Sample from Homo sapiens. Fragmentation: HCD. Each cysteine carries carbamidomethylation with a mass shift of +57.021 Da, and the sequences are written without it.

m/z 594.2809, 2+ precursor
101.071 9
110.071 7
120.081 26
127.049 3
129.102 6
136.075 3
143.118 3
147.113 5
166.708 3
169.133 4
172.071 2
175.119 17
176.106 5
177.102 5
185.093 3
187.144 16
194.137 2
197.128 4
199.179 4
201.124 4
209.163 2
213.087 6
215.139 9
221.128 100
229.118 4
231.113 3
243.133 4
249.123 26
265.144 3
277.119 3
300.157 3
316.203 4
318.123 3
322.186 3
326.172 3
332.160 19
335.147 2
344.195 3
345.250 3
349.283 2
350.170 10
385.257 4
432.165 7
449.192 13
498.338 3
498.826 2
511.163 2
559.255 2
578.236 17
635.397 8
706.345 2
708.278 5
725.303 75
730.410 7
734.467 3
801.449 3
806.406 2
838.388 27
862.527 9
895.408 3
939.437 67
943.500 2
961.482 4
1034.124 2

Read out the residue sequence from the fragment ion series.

Given a precursor m/z of 594.2809 and a charge of 2+, the neutral mass equals 1186.547 Da.

Take water plus a proton (19.018) as the start and read the y series from the C-terminus:
y1 175.119: +156.101 = R
y2 335.147: +160.028 = C(+57.02)
y3 449.192: +114.045 = N
y4 578.236: +129.044 = E
y5 725.303: +147.067 = F
y6 838.388: +113.085 = L/I
y7 939.437: +101.049 = T
Taking the last y ion from MH+ leaves 248.12 = a gap, perhaps F + T

For the b series, read from the N-terminus and start from a proton (1.007):
b2 249.123: +248.116 = a gap, perhaps F + T
b3 350.170: +101.047 = T

Reading, N- to C-terminus: [248.116 Da]TLFENCR (unresolved stretches are given as masses). Any L could be I.

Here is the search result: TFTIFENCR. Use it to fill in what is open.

TF accounts for the 248.116 gap (calc. 248.116).
Whole peptide: calculated 1186.544 Da, measured 1186.547.

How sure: confident
Annotated peaks:
m/z 221.128: a2
m/z 725.303: y5
m/z 939.437: y7
m/z 838.388: y6
m/z 249.123: b2
m/z 120.081: Imm-F
m/z 332.160: b3-H2O
m/z 578.236: y4
m/z 175.119: y1
m/z 187.144: TI-CO internal
m/z 449.192: y3
m/z 350.170: b3
m/z 215.139: TI internal
m/z 432.165: y3-NH3
m/z 708.278: y5-NH3
m/z 197.128: TI-H2O internal
m/z 318.123: y2-NH3
m/z 231.113: b2-H2O
m/z 277.119: FE internal
m/z 335.147: y2